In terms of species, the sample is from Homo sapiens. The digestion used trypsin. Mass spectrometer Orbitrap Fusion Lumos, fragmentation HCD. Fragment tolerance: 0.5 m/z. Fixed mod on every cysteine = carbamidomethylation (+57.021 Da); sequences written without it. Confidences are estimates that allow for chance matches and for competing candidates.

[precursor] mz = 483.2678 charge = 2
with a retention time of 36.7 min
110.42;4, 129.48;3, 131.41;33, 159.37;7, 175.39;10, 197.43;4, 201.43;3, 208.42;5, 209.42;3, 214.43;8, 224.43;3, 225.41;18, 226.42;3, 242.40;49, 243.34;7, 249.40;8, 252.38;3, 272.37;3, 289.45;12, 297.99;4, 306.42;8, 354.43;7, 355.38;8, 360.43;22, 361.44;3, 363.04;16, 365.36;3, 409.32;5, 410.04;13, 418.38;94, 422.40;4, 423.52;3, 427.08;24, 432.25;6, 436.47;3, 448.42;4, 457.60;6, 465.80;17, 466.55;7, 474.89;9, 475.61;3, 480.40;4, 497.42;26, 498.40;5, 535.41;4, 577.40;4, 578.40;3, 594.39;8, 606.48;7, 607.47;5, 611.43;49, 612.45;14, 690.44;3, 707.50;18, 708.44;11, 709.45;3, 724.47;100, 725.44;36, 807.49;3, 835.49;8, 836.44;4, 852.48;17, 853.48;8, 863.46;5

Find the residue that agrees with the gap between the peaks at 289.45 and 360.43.
Observed 70.98, residue mass 71.04, matched to alanine (A).

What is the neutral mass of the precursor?
By the relation M = (m/z − 1.00728) × 2, M is 964.521 Da.

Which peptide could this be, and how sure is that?
#1 IQLNHANR	confident

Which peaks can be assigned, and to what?
175.39 [y1] | 289.45 [y2] | 360.43 [y3] | 497.42 [y4] | 611.43 [y5] | 724.47 [y6] | 363.04 [y6^2] | 852.48 [y7] | 427.08 [y7^2] | 242.40 [b2] | 355.38 [b3] | 606.48 [b5] | 272.37 [y2-17] | 480.40 [y4-17] | 594.39 [y5-17] | 707.50 [y6-17] | 224.43 [b2-18] | 225.41 [b2-17] | 214.43 [a2] | 361.44 [y3 isotope] | 498.40 [y4 isotope] | 612.45 [y5 isotope] | 725.44 [y6 isotope] | 853.48 [y7 isotope]

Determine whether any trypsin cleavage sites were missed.
Count: 0.

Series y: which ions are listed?
y1, y2, y3, y4, y5, y6 and y7.